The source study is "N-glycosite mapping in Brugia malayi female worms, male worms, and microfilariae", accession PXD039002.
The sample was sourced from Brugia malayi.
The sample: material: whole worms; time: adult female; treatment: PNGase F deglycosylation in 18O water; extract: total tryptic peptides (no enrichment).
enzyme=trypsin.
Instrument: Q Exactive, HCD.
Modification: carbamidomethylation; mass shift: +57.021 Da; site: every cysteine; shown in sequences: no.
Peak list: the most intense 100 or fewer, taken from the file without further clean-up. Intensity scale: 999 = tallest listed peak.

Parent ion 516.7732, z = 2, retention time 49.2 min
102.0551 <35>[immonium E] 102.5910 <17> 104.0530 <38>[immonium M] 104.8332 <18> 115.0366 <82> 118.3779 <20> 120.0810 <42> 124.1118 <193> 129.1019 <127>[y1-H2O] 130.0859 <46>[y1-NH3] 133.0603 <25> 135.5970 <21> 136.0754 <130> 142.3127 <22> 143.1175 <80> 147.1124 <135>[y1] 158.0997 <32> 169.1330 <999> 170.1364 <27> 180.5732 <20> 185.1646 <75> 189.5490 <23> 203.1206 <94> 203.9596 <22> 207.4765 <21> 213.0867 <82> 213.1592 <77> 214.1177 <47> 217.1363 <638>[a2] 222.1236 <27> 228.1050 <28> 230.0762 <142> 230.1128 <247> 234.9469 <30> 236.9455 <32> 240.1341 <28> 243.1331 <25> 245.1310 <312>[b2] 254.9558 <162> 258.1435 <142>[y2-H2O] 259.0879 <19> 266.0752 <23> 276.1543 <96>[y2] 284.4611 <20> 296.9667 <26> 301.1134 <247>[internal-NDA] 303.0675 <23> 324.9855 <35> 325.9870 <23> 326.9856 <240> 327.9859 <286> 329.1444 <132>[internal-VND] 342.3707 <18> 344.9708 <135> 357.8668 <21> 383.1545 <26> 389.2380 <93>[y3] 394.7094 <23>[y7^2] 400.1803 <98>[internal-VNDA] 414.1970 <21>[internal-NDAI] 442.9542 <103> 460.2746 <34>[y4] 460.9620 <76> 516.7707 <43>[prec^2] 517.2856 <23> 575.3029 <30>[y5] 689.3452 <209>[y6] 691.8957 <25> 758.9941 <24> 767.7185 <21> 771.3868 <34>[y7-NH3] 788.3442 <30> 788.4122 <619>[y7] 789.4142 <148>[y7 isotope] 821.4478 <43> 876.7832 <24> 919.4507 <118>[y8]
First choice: LMVNDAIEK, very strong
Chemical formula: C44H77N11O15S
Theoretical neutral mass: 1031.5321 Da
Error: -0.3 ppm
Backbone bonds with an ion: 8 of 8
Protein: Proteasome subunit alpha type (bma-pas-5, A0A0K0IYH9)
Residues: 58-66